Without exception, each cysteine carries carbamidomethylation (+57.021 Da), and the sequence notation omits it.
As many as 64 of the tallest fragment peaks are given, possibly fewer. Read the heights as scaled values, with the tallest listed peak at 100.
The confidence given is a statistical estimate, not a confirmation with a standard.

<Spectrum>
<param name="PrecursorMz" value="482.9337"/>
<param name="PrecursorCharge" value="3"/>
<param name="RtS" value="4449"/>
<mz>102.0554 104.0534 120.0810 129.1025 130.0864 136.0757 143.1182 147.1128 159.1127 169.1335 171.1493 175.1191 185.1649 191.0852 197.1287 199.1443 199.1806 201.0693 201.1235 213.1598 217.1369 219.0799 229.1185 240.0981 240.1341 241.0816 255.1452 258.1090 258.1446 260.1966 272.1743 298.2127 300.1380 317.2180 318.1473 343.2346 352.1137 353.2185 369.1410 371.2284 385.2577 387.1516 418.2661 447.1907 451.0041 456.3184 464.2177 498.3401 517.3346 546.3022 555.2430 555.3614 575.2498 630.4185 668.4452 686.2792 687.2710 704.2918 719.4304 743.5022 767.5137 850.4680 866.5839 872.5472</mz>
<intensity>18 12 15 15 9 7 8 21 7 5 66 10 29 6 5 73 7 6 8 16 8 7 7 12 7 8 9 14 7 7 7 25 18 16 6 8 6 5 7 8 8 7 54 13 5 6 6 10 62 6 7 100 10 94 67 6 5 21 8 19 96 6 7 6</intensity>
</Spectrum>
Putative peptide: MSVEQEILVTGIK [very high]
Modifications: none
Chemical formula: C63H111N15O21S
Calculated mass: 1445.7800 Da
Precursor error: -0.5 ppm
Explained intensity: 41%
Protein: ATP synthase F(1) complex subunit beta, mitochondrial (ATP5F1B, P06576)
Protein positions: 176-188
Order not shown by the fragments: M1-S2
Ions assigned:
* 102.0554 = Imm-E
* 104.0534 = Imm-M
* 129.1025 = y1-H2O
* 130.0864 = y1-NH3
* 147.1128 = y1
* 159.1127 = y3^2+
* 191.0852 = a2
* 201.0693 = b2-H2O
* 201.1235 = y4-NH3^2+
* 219.0799 = b2
* 240.1341 = VTG-H2O internal
* 258.1446 = VTG internal
* 260.1966 = y2
* 300.1380 = b3-H2O
* 317.2180 = y3
* 318.1473 = b3
* 369.1410 = EQE-H2O internal
* 371.2284 = LVTG internal
* 387.1516 = EQE internal
* 418.2661 = y4
* 447.1907 = b4
* 517.3346 = y5
* 575.2498 = b5
* 630.4185 = y6
* 686.2792 = b6-H2O
* 687.2710 = b6-NH3
* 704.2918 = b6
* 743.5022 = y7
* 872.5472 = y8
Likely co-fragmented peptide: VVVLGLLPR, charge 2, m/z 483.33; its peaks: y1 175.1191, b2 199.1443, y2 272.1743, b3 298.2127, y3 385.2577, y4 498.3401, y5 555.3614, y6 668.4452, y7 767.5137, y8 866.5839

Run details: The sample under study is from Homo sapiens. Conditions of this sample: material: kidney tissue; method: LC-MS/MS, Q Exactive HF. Fragmentation mode: HCD.